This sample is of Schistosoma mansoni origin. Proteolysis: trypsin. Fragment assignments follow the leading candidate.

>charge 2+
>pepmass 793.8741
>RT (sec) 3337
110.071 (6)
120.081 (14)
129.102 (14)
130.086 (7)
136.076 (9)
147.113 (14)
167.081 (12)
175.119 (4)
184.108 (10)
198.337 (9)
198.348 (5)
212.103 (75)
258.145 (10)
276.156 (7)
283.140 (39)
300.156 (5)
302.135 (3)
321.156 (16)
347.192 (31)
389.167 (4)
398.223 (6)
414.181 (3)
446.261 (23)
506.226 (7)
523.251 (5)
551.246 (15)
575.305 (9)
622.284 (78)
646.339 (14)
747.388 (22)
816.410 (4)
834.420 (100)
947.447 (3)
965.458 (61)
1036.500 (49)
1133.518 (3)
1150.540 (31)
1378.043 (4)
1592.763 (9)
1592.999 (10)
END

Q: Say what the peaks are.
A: [(129.102, "y1-H2O"), (130.086, "y1-NH3"), (147.113, "y1"), (184.108, "int. PN-CO"), (212.103, "int. PN"), (258.145, "y2-H2O"), (276.156, "y2"), (283.140, "int. PNA"), (300.156, "int. AEV"), (302.135, "int. TAE"), (347.192, "y3"), (389.167, "int. STAE"), (414.181, "int. PNAM"), (446.261, "y4"), (523.251, "a5"), (551.246, "b5"), (575.305, "y5"), (622.284, "b6"), (646.339, "y6"), (747.388, "y7"), (816.410, "y8-H2O"), (834.420, "y8"), (947.447, "y9-H2O"), (965.458, "y9"), (1036.500, "y10"), (1133.518, "y11-NH3"), (1150.540, "y11")]

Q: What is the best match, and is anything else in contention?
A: [Gln->pyro-Glu]-QDLPNAMSTAEVAEK 0.95

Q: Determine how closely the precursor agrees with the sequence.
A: Theoretical m/z = 793.8720, thus error = +2.7 ppm.

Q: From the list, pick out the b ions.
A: b5 and b6.

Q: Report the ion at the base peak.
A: The signal at m/z 834.420 corresponds to y8, namely the last 8 residues (STAEVAEK), charge 1+.

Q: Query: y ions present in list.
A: y1, y2, y3, y4, y5, y6, y7, y8, y9, y10 and y11.